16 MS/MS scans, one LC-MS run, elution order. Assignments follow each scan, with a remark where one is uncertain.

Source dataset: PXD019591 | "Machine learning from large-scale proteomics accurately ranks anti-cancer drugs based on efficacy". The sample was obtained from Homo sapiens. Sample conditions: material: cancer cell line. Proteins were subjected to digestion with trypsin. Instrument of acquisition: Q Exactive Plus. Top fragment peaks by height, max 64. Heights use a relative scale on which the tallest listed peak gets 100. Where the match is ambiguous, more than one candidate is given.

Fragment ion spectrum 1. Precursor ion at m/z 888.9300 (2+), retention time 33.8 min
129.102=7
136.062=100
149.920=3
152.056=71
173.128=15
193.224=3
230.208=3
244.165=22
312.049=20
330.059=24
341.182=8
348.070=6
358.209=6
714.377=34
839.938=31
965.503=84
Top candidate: S(ph)ISASKASPPGDLQNPK
Confidence: low
Other candidates: SISASKAS(ph)PPGDLQNPK [very low]; SIS(ph)ASKASPPGDLQNPK [very low]; SISAS(ph)KASPPGDLQNPK [very low]
Observed mass: 1775.845 Da
Assigned peaks, taking the likeliest candidate:
129.102=7 "y1-H2O"
136.062=100 "n/a"
149.920=3 "n/a"
152.056=71 "n/a"
173.128=15 "n/a"
193.224=3 "n/a"
230.208=3 "n/a"
244.165=22 "y2"
312.049=20 "n/a"
330.059=24 "n/a"
341.182=8 "b4-H3PO4"
348.070=6 "n/a"
358.209=6 "y3"
714.377=34 "y6"
839.938=31 "precursor-H3PO4^2"
965.503=84 "y9"

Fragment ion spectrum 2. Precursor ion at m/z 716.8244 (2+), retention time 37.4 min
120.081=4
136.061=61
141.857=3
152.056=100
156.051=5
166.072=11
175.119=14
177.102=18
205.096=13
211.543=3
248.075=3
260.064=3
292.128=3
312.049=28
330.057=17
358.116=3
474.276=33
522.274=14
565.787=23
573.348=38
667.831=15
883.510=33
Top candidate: GFSC(cam)GS(ph)AIVGGGKR
Confidence: high
Other candidates: n/a
Observed mass: 1431.634 Da
Assigned peaks:
120.081=4 "immonium F"
136.061=61 "n/a"
141.857=3 "n/a"
152.056=100 "n/a"
156.051=5 "n/a"
166.072=11 "n/a"
175.119=14 "y1"
177.102=18 "a2"
205.096=13 "b2"
211.543=3 "n/a"
248.075=3 "n/a"
260.064=3 "n/a"
292.128=3 "b3"
312.049=28 "n/a"
330.057=17 "n/a"
358.116=3 "n/a"
474.276=33 "y5"
522.274=14 "y11-H3PO4^2"
565.787=23 "y12-H3PO4^2"
573.348=38 "y6"
667.831=15 "precursor-H3PO4^2"
883.510=33 "y10-H3PO4"

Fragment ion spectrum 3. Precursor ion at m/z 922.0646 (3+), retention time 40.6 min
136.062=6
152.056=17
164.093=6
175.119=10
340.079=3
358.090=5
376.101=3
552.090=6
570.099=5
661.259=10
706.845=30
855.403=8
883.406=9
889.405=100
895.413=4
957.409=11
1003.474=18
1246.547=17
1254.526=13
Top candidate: (ac)-MESRDPAQPMS(ph)PGEATQSGARPADR
Confidence: low
Other candidates: n/a
Observed mass: 2763.172 Da
Assigned peaks:
136.062=6 "n/a"
152.056=17 "n/a"
164.093=6 "n/a"
175.119=10 "y1"
340.079=3 "n/a"
358.090=5 "n/a"
376.101=3 "n/a"
552.090=6 "n/a"
570.099=5 "n/a"
661.259=10 "b5"
706.845=30 "y14^2"
855.403=8 "y17-H3PO4^2"
883.406=9 "n/a"
889.405=100 "precursor-H3PO4^3"
895.413=4 "n/a"
957.409=11 "b8"
1003.474=18 "y20-H3PO4^2"
1246.547=17 "b24-H3PO4^2"
1254.526=13 "b11-H3PO4"

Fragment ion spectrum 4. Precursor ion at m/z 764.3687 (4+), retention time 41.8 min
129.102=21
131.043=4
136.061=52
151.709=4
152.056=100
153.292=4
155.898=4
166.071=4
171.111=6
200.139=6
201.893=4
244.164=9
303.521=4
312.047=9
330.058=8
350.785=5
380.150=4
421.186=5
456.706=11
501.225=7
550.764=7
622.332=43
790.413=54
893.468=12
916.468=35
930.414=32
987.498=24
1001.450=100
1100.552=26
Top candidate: KVDEGAGDSAAVASGGAQTLALAGS(ph)PAPSGHPK
Confidence: high
Other candidates: n/a
Observed mass: 3053.446 Da
Assigned peaks:
129.102=21 "y1-H2O"
131.043=4 "n/a"
136.061=52 "n/a"
151.709=4 "n/a"
152.056=100 "n/a"
153.292=4 "n/a"
155.898=4 "n/a"
166.071=4 "n/a"
171.111=6 "internal AV"
200.139=6 "n/a"
201.893=4 "n/a"
244.164=9 "y2"
303.521=4 "n/a"
312.047=9 "n/a"
330.058=8 "n/a"
350.785=5 "n/a"
380.150=4 "n/a"
421.186=5 "b9-H2O^2"
456.706=11 "b10-H2O^2"
501.225=7 "b11^2"
550.764=7 "b12^2"
622.332=43 "y6"
790.413=54 "y8"
893.468=12 "y20-H3PO4^2"
916.468=35 "y10-H3PO4"
930.414=32 "b10"
987.498=24 "y11-H3PO4"
1001.450=100 "b11"
1100.552=26 "n/a"

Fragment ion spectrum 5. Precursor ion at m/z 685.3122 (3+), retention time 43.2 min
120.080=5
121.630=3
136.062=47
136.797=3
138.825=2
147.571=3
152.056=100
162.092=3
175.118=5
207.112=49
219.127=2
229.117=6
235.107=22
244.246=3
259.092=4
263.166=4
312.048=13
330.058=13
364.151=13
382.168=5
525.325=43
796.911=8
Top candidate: SFEVEEVETPNST(ph)PPRR
Confidence: low
Other candidates: SFEVEEVET(ph)PNSTPPRR [very low]; SFEVEEVETPNS(ph)TPPRR [very low]
Observed mass: 2052.915 Da
Assigned peaks, taking the likeliest candidate:
120.080=5 "immonium F"
121.630=3 "n/a"
136.062=47 "n/a"
136.797=3 "n/a"
138.825=2 "n/a"
147.571=3 "n/a"
152.056=100 "n/a"
162.092=3 "n/a"
175.118=5 "y1"
207.112=49 "a2"
219.127=2 "n/a"
229.117=6 "internal EV"
235.107=22 "b2"
244.246=3 "n/a"
259.092=4 "internal EE"
263.166=4 "y4^2"
312.048=13 "n/a"
330.058=13 "n/a"
364.151=13 "b3"
382.168=5 "n/a"
525.325=43 "y4"
796.911=8 "n/a"

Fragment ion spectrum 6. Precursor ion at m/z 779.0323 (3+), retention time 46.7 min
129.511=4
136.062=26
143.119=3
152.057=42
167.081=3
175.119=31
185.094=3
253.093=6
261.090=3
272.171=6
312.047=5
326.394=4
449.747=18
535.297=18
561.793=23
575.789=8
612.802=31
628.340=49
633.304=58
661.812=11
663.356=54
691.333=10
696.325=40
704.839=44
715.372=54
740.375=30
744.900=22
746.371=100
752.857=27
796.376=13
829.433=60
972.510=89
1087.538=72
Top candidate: (pyro)-QPGLRQPS(ph)PSHDGSLSPLQDR
Confidence: very high
Other candidates: n/a
Observed mass: 2334.075 Da
Assigned peaks:
129.511=4 "n/a"
136.062=26 "n/a"
143.119=3 "n/a"
152.057=42 "n/a"
167.081=3 "internal PS-H2O"
175.119=31 "y1"
185.094=3 "internal PS"
253.093=6 "internal HD"
261.090=3 "n/a"
272.171=6 "n/a"
312.047=5 "n/a"
326.394=4 "n/a"
449.747=18 "n/a"
535.297=18 "b5"
561.793=23 "n/a"
575.789=8 "b11-H3PO4^2"
612.802=31 "y11^2"
628.340=49 "y5"
633.304=58 "b12-H3PO4^2"
661.812=11 "b13-H3PO4^2"
663.356=54 "b6"
691.333=10 "n/a"
696.325=40 "y13-NH3^2"
704.839=44 "y13^2"
715.372=54 "y6"
740.375=30 "n/a"
744.900=22 "n/a"
746.371=100 "precursor-H3PO4^3"
752.857=27 "n/a"
796.376=13 "n/a"
829.433=60 "b8-H3PO4"
972.510=89 "y9"
1087.538=72 "y10"

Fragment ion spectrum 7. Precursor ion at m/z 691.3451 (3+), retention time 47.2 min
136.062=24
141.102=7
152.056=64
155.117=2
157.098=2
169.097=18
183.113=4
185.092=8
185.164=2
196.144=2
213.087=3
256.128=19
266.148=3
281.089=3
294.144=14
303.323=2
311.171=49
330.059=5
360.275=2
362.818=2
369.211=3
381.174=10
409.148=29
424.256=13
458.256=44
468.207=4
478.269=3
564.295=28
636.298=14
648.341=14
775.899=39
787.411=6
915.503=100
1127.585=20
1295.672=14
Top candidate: S(ph)LQLPASPAPDPSPRPAYK
Confidence: high
Other candidates: n/a
Observed mass: 2071.013 Da
Assigned peaks:
136.062=24 "n/a"
141.102=7 "internal PA-CO"
152.056=64 "n/a"
155.117=2 "n/a"
157.098=2 "internal SP-CO"
169.097=18 "internal PA"
183.113=4 "b2-H3PO4"
185.092=8 "internal SP"
185.164=2 "n/a"
196.144=2 "n/a"
213.087=3 "internal PD"
256.128=19 "internal PAS"
266.148=3 "internal PAP"
281.089=3 "b2"
294.144=14 "n/a"
303.323=2 "n/a"
311.171=49 "b3-H3PO4"
330.059=5 "n/a"
360.275=2 "n/a"
362.818=2 "n/a"
369.211=3 "internal LPAS"
381.174=10 "internal PAPD"
409.148=29 "b3"
424.256=13 "b4-H3PO4"
458.256=44 "y8^2"
468.207=4 "n/a"
478.269=3 "y4"
564.295=28 "y10^2"
636.298=14 "n/a"
648.341=14 "y12^2"
775.899=39 "y15^2"
787.411=6 "n/a"
915.503=100 "y8"
1127.585=20 "y10"
1295.672=14 "y12"

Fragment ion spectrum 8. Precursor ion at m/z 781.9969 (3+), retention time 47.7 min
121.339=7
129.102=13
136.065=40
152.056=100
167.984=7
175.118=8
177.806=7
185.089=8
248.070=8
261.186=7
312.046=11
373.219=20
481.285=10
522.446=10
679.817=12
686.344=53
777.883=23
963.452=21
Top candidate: SC(cam)DELSPVS(ph)PTQGGYPSEPTR
Confidence: moderate
Other candidates: SC(cam)DELSPVSPT(ph)QGGYPSEPTR [very low]
Observed mass: 2342.969 Da
Assigned peaks, taking the likeliest candidate:
121.339=7 "n/a"
129.102=13 "n/a"
136.065=40 "n/a"
152.056=100 "n/a"
167.984=7 "n/a"
175.118=8 "y1"
177.806=7 "n/a"
185.089=8 "n/a"
248.070=8 "b2"
261.186=7 "n/a"
312.046=11 "n/a"
373.219=20 "y3"
481.285=10 "n/a"
522.446=10 "n/a"
679.817=12 "y13-H3PO4^2"
686.344=53 "y6"
777.883=23 "y15-H3PO4^2"
963.452=21 "y9"

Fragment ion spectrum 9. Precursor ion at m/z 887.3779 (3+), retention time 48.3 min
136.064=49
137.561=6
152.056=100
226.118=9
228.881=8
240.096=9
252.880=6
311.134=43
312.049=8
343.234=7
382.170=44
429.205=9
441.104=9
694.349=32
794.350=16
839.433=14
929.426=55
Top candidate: (pyro)-QQAAYYAQTS(ph)PQGM(ox)PQHPPAPQGQ
Confidence: very low
Other candidates: (pyro)-QQAAYY(ph)AQTSPQGM(ox)PQHPPAPQGQ [very low]; (pyro)-QQAAYYAQT(ph)SPQGM(ox)PQHPPAPQGQ [very low]
Observed mass: 2659.112 Da
Assigned peaks, taking the likeliest candidate:
136.064=49 "n/a"
137.561=6 "n/a"
152.056=100 "n/a"
226.118=9 "n/a"
228.881=8 "n/a"
240.096=9 "b2"
252.880=6 "n/a"
311.134=43 "b3"
312.049=8 "n/a"
343.234=7 "n/a"
382.170=44 "b4"
429.205=9 "y4"
441.104=9 "n/a"
694.349=32 "y7"
794.350=16 "n/a"
839.433=14 "n/a"
929.426=55 "n/a"

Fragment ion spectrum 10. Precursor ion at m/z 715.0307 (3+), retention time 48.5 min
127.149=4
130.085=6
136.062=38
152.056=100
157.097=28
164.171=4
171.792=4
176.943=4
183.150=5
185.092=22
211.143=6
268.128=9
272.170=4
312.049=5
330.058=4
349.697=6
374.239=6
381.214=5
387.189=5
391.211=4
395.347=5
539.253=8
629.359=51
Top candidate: SPTLSQVHSPLVTS(ph)PSANLK
Confidence: low
Other candidates: SPTLSQVHS(ph)PLVTSPSANLK [very low]; SPTLSQVHSPLVT(ph)SPSANLK [very low]
Observed mass: 2142.070 Da
Assigned peaks, taking the likeliest candidate:
127.149=4 "n/a"
130.085=6 "y1-NH3"
136.062=38 "n/a"
152.056=100 "n/a"
157.097=28 "a2"
164.171=4 "n/a"
171.792=4 "n/a"
176.943=4 "n/a"
183.150=5 "n/a"
185.092=22 "b2"
211.143=6 "n/a"
268.128=9 "b3-H2O"
272.170=4 "n/a"
312.049=5 "n/a"
330.058=4 "n/a"
349.697=6 "y7-H3PO4^2"
374.239=6 "y3"
381.214=5 "b4-H2O"
387.189=5 "n/a"
391.211=4 "n/a"
395.347=5 "n/a"
539.253=8 "n/a"
629.359=51 "y6"

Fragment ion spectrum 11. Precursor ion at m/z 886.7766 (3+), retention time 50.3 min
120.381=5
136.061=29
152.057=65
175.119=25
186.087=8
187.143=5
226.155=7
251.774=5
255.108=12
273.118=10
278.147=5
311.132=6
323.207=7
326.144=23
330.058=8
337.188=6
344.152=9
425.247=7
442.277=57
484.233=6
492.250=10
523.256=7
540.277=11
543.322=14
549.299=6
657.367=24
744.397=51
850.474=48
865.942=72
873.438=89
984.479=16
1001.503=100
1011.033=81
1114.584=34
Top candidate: ANSALT(ph)PPKPESGLTLQESNTPGLR
Confidence: high
Other candidates: n/a
Observed mass: 2657.308 Da
Assigned peaks:
120.381=5 "n/a"
136.061=29 "n/a"
152.057=65 "n/a"
175.119=25 "y1"
186.087=8 "b2"
187.143=5 "n/a"
226.155=7 "internal PK"
251.774=5 "n/a"
255.108=12 "b3-H2O"
273.118=10 "b3"
278.147=5 "n/a"
311.132=6 "n/a"
323.207=7 "internal PPK"
326.144=23 "b4-H2O"
330.058=8 "n/a"
337.188=6 "n/a"
344.152=9 "b4"
425.247=7 "y4-NH3"
442.277=57 "y4"
484.233=6 "n/a"
492.250=10 "y9-H2O^2"
523.256=7 "n/a"
540.277=11 "b6-H3PO4"
543.322=14 "y5"
549.299=6 "internal PPKPE"
657.367=24 "y6"
744.397=51 "y7"
850.474=48 "n/a"
865.942=72 "n/a"
873.438=89 "y8"
984.479=16 "y9-NH3"
1001.503=100 "y9"
1011.033=81 "y19^2"
1114.584=34 "y10"

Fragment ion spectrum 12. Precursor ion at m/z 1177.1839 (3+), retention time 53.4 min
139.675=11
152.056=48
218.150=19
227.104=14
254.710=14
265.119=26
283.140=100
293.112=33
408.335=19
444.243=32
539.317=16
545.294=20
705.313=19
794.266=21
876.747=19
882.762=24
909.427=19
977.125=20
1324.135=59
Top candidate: unassigned
Observed mass: 3528.530 Da

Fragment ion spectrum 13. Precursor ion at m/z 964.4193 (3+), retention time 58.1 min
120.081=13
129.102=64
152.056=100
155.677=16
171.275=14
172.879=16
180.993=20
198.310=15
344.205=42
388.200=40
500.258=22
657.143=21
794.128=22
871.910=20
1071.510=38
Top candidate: KMGAPESGLAEYLFDKHTLGDS(ph)DNES
Confidence: very low
Other candidates: KMGAPESGLAEYLFDKHTLGDSDNES(ph) [very low]; KMGAPESGLAEYLFDKHT(ph)LGDSDNES [very low]
Observed mass: 2890.236 Da
Assigned peaks, taking the likeliest candidate:
120.081=13 "immonium F"
129.102=64 "n/a"
152.056=100 "n/a"
155.677=16 "n/a"
171.275=14 "n/a"
172.879=16 "n/a"
180.993=20 "n/a"
198.310=15 "n/a"
344.205=42 "n/a"
388.200=40 "b4"
500.258=22 "n/a"
657.143=21 "n/a"
794.128=22 "n/a"
871.910=20 "n/a"
1071.510=38 "b11"

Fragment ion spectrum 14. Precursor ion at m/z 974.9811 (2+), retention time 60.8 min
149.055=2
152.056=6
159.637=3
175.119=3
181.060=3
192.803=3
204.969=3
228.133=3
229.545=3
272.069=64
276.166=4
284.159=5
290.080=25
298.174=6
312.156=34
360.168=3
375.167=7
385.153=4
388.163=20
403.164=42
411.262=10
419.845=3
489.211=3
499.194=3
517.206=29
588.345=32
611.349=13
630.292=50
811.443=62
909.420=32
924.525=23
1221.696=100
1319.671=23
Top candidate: (ac)-SC(cam)INLPTVLPGS(ph)PSKTR
Confidence: very high
Other candidates: n/a
Observed mass: 1947.948 Da
Assigned peaks:
149.055=2 "n/a"
152.056=6 "n/a"
159.637=3 "n/a"
175.119=3 "y1"
181.060=3 "n/a"
192.803=3 "n/a"
204.969=3 "n/a"
228.133=3 "internal IN"
229.545=3 "n/a"
272.069=64 "b2-H2O"
276.166=4 "y2"
284.159=5 "n/a"
290.080=25 "b2"
298.174=6 "internal PTV"
312.156=34 "n/a"
360.168=3 "n/a"
375.167=7 "a3"
385.153=4 "b3-H2O"
388.163=20 "internal C(cam)IN"
403.164=42 "b3"
411.262=10 "internal LPTV"
419.845=3 "n/a"
489.211=3 "a4"
499.194=3 "b4-H2O"
517.206=29 "b4"
588.345=32 "y5"
611.349=13 "y12-H3PO4^2"
630.292=50 "b5"
811.443=62 "y8-H3PO4"
909.420=32 "y8"
924.525=23 "y9-H3PO4"
1221.696=100 "y12-H3PO4"
1319.671=23 "y12"

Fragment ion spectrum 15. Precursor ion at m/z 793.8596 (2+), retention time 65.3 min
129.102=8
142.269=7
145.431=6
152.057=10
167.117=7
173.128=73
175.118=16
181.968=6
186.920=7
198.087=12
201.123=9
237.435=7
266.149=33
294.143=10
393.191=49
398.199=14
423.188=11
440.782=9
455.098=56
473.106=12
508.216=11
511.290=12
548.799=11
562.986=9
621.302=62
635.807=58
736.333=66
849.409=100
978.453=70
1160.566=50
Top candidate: TVQS(ph)LEIDLDSMR
Confidence: very high
Other candidates: n/a
Observed mass: 1585.705 Da
Assigned peaks:
129.102=8 "n/a"
142.269=7 "n/a"
145.431=6 "n/a"
152.057=10 "n/a"
167.117=7 "n/a"
173.128=73 "a2"
175.118=16 "y1"
181.968=6 "n/a"
186.920=7 "n/a"
198.087=12 "n/a"
201.123=9 "b2"
237.435=7 "n/a"
266.149=33 "n/a"
294.143=10 "n/a"
393.191=49 "y3"
398.199=14 "b4-H3PO4"
423.188=11 "n/a"
440.782=9 "n/a"
455.098=56 "n/a"
473.106=12 "n/a"
508.216=11 "y4"
511.290=12 "b5-H3PO4"
548.799=11 "n/a"
562.986=9 "n/a"
621.302=62 "y5"
635.807=58 "n/a"
736.333=66 "y6"
849.409=100 "y7"
978.453=70 "y8"
1160.566=50 "y10-H3PO4"

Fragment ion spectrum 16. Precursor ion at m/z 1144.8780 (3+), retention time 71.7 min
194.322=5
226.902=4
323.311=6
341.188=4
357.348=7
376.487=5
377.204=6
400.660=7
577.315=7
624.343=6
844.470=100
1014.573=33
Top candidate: NYGSSSSEVSADSVFPLQS(ph)VVDRPPVAVTETK
Confidence: very low
Other candidates: NYGSSSSEVSADS(ph)VFPLQSVVDRPPVAVTETK [very low]; NYGSSSSEVS(ph)ADSVFPLQSVVDRPPVAVTETK [very low]; NYGSSSS(ph)EVSADSVFPLQSVVDRPPVAVTETK [very low]
Observed mass: 3431.612 Da
Assigned peaks, taking the likeliest candidate:
194.322=5 "n/a"
226.902=4 "n/a"
323.311=6 "n/a"
341.188=4 "n/a"
357.348=7 "n/a"
376.487=5 "n/a"
377.204=6 "y3"
400.660=7 "n/a"
577.315=7 "y5"
624.343=6 "n/a"
844.470=100 "y8"
1014.573=33 "n/a"